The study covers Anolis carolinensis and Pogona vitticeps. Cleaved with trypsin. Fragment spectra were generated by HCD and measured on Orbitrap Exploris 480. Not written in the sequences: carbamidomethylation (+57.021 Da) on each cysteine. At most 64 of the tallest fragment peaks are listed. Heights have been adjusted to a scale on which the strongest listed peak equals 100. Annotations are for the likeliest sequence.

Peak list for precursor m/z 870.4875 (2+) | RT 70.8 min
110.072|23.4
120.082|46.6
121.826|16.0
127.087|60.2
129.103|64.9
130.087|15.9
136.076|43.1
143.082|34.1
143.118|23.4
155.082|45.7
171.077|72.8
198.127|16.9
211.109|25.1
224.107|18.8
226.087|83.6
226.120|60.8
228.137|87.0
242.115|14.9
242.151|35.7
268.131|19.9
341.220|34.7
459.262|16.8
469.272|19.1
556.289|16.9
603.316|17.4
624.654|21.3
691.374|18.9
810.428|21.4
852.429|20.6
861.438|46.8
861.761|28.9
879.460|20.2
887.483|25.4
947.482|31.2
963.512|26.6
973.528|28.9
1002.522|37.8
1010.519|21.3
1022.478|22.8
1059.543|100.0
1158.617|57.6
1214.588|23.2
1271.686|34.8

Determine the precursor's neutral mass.
1738.960 Da, the result of (m/z minus 1.00728) times 2.

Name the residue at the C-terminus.
Residue: lysine (K).

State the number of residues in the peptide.
16 residues.

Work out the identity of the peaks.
{"y1-H2O": 129.103, "y1-NH3": 130.087, "b2-NH3": 211.109, "b2": 228.137, "b3": 341.220, "y4": 459.262, "b4": 469.272, "y13-H2O++": 691.374, "y8": 887.483, "y9": 1002.522, "y10": 1059.543, "y11": 1158.617, "y12": 1271.686}

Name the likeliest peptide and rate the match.
VQIQIVGDDLTVTNPK
How sure: high
Alternatives: none in contention

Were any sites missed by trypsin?
No.

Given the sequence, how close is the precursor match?
Calc. m/z 870.4805, error +8.0 ppm.

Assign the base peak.
The peak at m/z 1059.543 is the ion y10, which here means the last 10 residues (GDDLTVTNPK), charge 1+.

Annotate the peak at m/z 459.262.
m/z 459.262 represents y4, namely the last 4 residues (TNPK), charge 1+.